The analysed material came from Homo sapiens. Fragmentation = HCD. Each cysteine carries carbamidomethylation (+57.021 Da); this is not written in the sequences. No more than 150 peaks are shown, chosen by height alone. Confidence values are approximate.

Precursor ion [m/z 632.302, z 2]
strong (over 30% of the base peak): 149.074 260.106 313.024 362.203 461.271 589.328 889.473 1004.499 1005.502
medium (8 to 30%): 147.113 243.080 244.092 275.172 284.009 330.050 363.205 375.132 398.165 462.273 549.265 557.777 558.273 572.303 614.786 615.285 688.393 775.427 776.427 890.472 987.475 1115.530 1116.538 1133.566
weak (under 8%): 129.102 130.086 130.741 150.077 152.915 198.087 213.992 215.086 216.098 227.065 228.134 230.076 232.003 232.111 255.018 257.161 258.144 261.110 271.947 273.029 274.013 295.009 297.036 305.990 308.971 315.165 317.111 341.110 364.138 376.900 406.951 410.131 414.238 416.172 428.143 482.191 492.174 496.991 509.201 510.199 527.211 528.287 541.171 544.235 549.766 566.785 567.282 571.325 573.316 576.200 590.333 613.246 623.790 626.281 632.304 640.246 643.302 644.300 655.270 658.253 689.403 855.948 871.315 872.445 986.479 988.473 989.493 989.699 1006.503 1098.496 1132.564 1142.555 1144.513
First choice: MQDNSVQVSQK
Certainty: 99%
Modified residues: none; Calculated monoisotopic mass: 1262.5925 Da; Matched intensity: 67%; Cleavages seen: 10 of 10; Protein match: Glypican-4 (GPC4, O75487); Protein positions: 326-336; Protein's organism: Homo sapiens; Precursor neutral mass: 1262.589 Da; Order not shown by the fragments: none
Fragment ions: 129.102 -> y_1-H2O | 130.086 -> y_1-NH3 | 147.113 -> y_1 | 198.087 -> int(SQ-H2O) | 216.098 -> int(SQ) | 228.134 -> int(VQ) | 230.076 -> int(DN) | 232.111 -> a_2 | 243.080 -> b_2-NH3 | 244.092 -> int(QD) | 257.161 -> y_2-H2O | 258.144 -> y_2-NH3 | 260.106 -> b_2 | 261.110 -> b_2 M+1 | 275.172 -> y_2 | 315.165 -> int(SVQ) | 317.111 -> int(DNS) | 362.203 -> y_3 | 363.205 -> y_3 M+1 | 375.132 -> b_3 | 461.271 -> y_4 | 462.273 -> y_4 M+1 | 557.777 -> y_10-H2O++ | 558.273 -> y_10-H2O++ M+1 | 566.785 -> y_10++ | 567.282 -> y_10++ M+1 | 571.325 -> y_5-H2O | 572.303 -> y_5-NH3 | 589.328 -> y_5 | 590.333 -> y_5 M+1 | 623.790 -> precursor-NH3++ | 632.304 -> precursor++ | 658.253 -> b_6-NH3 | 688.393 -> y_6 | 689.403 -> y_6 M+1 | 775.427 -> y_7 | 776.427 -> y_7 M+1 | 872.445 -> y_8-NH3 | 889.473 -> y_8 | 890.472 -> y_8 M+1 | 986.479 -> y_9-H2O | 987.475 -> y_9-NH3 | 988.473 -> y_9-NH3 M+1 | 1004.499 -> y_9 | 1005.502 -> y_9 M+1 | 1006.503 -> y_9 M+2 | 1115.530 -> y_10-NH3 | 1116.538 -> y_10-NH3 M+1 | 1132.564 -> y_10 | 1133.566 -> y_10 M+1